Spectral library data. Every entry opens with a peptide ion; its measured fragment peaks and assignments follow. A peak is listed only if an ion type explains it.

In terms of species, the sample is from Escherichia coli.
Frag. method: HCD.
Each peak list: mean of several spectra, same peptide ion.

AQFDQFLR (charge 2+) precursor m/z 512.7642
#1 84.045  14 [immonium Q-17]
#2 86.097  100 [immonium L/I]
#3 88.040  6 [immonium D]
#4 101.071  12 [immonium Q]
#5 112.087  3 [immonium R-17]
#6 120.081  40 [immonium F]
#7 158.092  5 [y1-17]
#8 172.108  6 [a2]
#9 175.119  39 [y1]
#10 183.076  45 [b2-17]
#11 200.103  54 [b2]
#12 244.093  5 [DQ internal]
#13 271.176  4 [y2-17]
#14 288.203  9 [y2]
#15 418.245  3 [y3-17]
#16 435.271  10 [y3]
#17 468.240  10 [y7-18(2+)]
#18 546.304  6 [y4-17]
#19 563.330  34 [y4]
#20 678.357  26 [y5]
#21 825.425  71 [y6]
#22 936.457  10 [y7-17]
Confidence: 0.99

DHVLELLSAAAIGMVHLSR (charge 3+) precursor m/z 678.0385
#1 102.055  10 [immonium E]
#2 104.053  7 [immonium M]
#3 110.071  44 [immonium H]
#4 112.087  7 [immonium R-17]
#5 143.118  12 [IG-28 internal]
#6 157.134  12 [AI-28 internal]
#7 158.093  7 [y1-17]
#8 159.077  11 [SA internal]
#9 171.113  16 [IG internal]
#10 175.119  35 [y1]
#11 183.113  10 [LS-18 internal]
#12 185.129  7 [AI internal]
#13 185.165  9 [VL-28 internal]
#14 201.124  11 [LS internal]
#15 213.160  8 [VL internal]
#16 225.099  15 [a2]
#17 230.114  10 [SAA internal]
#18 242.151  13 [AIG internal]
#19 251.151  10 [HL internal]
#20 253.094  100 [b2]
#21 256.651  11 [y4(2+)]
#22 262.152  11 [y2]
#23 334.151  7 [b3-18]
#24 352.162  59 [b3]
#25 375.236  13 [y3]
#26 400.217  9 [y7(2+)]
#27 425.198  10 [GMVH internal]
#28 445.244  18 [b8-18(2+)]
#29 454.248  8 [b8(2+)]
#30 465.246  21 [b4]
#31 480.762  8 [b9-18(2+)]
#32 495.269  9 [y4-17]
#33 512.295  29 [y4]
#34 576.280  8 [b5-18]
#35 594.288  55 [b5]
#36 611.364  18 [y5]
#37 707.373  56 [b6]
#38 742.408  13 [y6]
#39 782.400  8 [y7-17]
#40 799.425  94 [y7]
#41 820.461  17 [b7]
#42 889.480  23 [b8-18]
#43 907.495  9 [b8]
#44 912.509  35 [y8]
#45 960.522  11 [b9-18]
#46 983.546  29 [y9]
#47 1054.584  19 [y10]
#48 1125.625  11 [y11]
#49 1212.653  19 [y12]
Confidence: 0.99

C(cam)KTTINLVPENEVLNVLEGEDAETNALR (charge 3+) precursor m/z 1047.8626
#1 175.119  18 [y1]
#2 186.124  6 [NV-28 internal]
#3 214.119  7 [NV internal]
#4 227.103  10 [PE internal]
#5 243.134  5 [LE internal]
#6 288.203  7 [y2]
#7 289.133  8 [b2]
#8 341.146  20 [PEN internal]
#9 343.161  8 [NEV internal]
#10 359.240  6 [y3]
#11 470.188  43 [PENE internal]
#12 473.283  8 [y4]
#13 574.330  21 [y5]
#14 586.300  5 [b5-18]
#15 604.312  10 [b5]
#16 700.347  14 [b12(2+)]
#17 703.374  16 [y6]
#18 718.354  7 [b6]
#19 774.410  31 [y7]
#20 814.414  6 [b7-17]
#21 831.439  17 [b7]
#22 863.447  6 [b15(2+)]
#23 889.437  29 [y8]
#24 902.513  6 [a8]
#25 912.497  16 [b8-18]
#26 912.979  7 [b16(2+)]
#27 913.485  26 [b8-17]
#28 930.508  82 [b8]
#29 1018.479  17 [y9]
#30 1075.501  100 [y10]
#31 1106.539  7 [y20(2+)]
#32 1186.533  13 [y11-18]
#33 1204.544  70 [y11]
#34 1317.628  84 [y12]
#35 1399.689  6 [b12]
#36 1416.697  16 [y13]
#37 1498.752  6 [b13]
#38 1530.741  24 [y14]
#39 1643.823  15 [y15]
Confidence: 0.99

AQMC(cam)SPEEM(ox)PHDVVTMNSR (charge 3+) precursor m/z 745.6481
#1 133.043  10 [immonium C(cam)]
#2 158.092  11 [y1-17]
#3 175.119  48 [y1]
#4 183.077  44 [b2-17]
#5 200.103  100 [b2]
#6 262.152  6 [y2]
#7 300.192  83 [VVT internal]
#8 331.144  18 [b3]
#9 356.147  18 [PEE internal]
#10 376.191  9 [y3]
#11 578.287  11 [y10(2+)]
#12 608.284  25 [y5]
#13 707.351  20 [y6]
#14 797.370  16 [y14-64(2+)]
#15 806.419  24 [y7]
#16 829.369  14 [y14(2+)]
#17 921.442  20 [y8]
#18 1155.562  66 [y10]
#19 1238.599  10 [y11-64]
Confidence: 0.98

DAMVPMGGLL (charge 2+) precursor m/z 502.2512
#1 70.066  35 [immonium P]
#2 72.081  16 [immonium V]
#3 86.097  100 [immonium L/I]
#4 104.053  85 [immonium M]
#5 132.102  56 [y1]
#6 143.118  30 [GL-28 internal]
#7 159.076  24 [a2]
#8 171.113  15 [GL internal]
#9 187.071  45 [b2]
#10 197.128  5 [VP internal]
#11 201.105  27 [PM-28 internal]
#12 228.134  13 [GGL internal]
#13 229.100  19 [PM internal]
#14 245.186  8 [y2]
#15 246.090  7 [MGG internal]
#16 286.121  16 [PMG internal]
#17 318.112  59 [b3]
#18 343.143  36 [PMGG internal]
#19 359.175  5 [MGGL internal]
#20 417.179  5 [b4]
#21 456.228  24 [PMGGL internal]
#22 514.232  4 [b5]
#23 587.323  31 [y6]
#24 759.319  4 [b8]
Confidence: 0.99